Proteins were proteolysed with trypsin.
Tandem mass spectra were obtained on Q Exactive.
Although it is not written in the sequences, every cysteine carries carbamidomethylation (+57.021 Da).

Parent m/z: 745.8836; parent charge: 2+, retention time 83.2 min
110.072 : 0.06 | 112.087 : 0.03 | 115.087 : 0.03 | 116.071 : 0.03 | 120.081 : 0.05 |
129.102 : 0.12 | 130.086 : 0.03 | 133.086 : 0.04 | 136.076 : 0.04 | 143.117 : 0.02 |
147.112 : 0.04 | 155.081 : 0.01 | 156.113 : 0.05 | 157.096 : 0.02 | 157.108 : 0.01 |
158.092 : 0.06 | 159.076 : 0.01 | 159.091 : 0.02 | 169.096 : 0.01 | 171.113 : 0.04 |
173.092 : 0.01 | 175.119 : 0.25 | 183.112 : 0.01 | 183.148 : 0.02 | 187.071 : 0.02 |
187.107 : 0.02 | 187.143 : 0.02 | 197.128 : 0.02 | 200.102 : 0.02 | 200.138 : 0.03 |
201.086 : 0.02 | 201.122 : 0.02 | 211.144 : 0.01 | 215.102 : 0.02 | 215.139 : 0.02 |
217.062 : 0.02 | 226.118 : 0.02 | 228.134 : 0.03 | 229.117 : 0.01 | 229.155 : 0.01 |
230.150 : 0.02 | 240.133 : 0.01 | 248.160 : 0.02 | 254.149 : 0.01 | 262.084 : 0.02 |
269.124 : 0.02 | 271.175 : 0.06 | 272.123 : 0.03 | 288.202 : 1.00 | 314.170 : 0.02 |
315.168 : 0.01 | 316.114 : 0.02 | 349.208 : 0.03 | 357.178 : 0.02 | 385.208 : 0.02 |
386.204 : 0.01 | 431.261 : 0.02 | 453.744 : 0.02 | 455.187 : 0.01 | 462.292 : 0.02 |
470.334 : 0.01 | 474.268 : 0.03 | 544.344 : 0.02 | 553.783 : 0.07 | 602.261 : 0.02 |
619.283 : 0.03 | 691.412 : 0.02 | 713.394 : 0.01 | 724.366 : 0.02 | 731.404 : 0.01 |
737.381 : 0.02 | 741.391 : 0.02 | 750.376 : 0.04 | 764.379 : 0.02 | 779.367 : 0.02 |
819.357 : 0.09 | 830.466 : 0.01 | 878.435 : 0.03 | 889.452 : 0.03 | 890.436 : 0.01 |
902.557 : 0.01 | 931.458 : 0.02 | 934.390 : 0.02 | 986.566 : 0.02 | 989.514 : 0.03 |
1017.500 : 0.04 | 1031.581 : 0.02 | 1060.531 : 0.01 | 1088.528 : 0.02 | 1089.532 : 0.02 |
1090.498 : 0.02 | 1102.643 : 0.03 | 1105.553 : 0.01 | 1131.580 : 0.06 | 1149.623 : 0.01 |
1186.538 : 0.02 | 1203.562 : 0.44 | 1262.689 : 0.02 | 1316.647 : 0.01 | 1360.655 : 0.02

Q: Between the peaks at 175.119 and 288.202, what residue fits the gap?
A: A difference of 113.083 is observed; it matches leucine or isoleucine (L/I), residue mass 113.084.

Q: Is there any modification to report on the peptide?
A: Nope.

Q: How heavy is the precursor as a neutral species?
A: The neutral mass is 1489.753 Da, from (m/z − 1.00728) × 2.

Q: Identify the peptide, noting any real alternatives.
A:
#1 LGVDAERFEADLR (99%)

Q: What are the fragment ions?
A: {"imm R-17": 112.087, "imm F": 120.081, "GV-28 internal": 129.102, "a2": 143.117, "GV internal": 157.096, "y1-18": 157.108, "y1-17": 158.092, "DA-28 internal": 159.076, "b2": 171.113, "AE-28 internal": 173.092, "y1": 175.119, "DA internal": 187.071, "VD-28 internal": 187.107, "AE internal": 201.086, "DL-28 internal": 201.122, "VD internal": 215.102, "DL internal": 229.117, "y2-17": 271.175, "GVD internal": 272.123, "y2": 288.202, "DAE internal": 316.114, "b4": 385.208, "y3-17": 386.204, "y7^2": 453.744, "y4": 474.268, "y9^2": 553.783, "a7": 713.394, "b7-17": 724.366, "b7": 741.391, "y6": 750.376, "y7-17": 889.452, "b9": 1017.500, "b10": 1088.528, "y9-17": 1089.532, "b11-17": 1186.538, "b11": 1203.562, "b12": 1316.647, "y12-17": 1360.655}
Probably co-isolated: M[Oxidation]NKAELIDVLTTK (2+), giving y1 147.112, y2 248.160, b2 262.084, y3 349.208, y4 462.292, y8 902.557, b8 931.458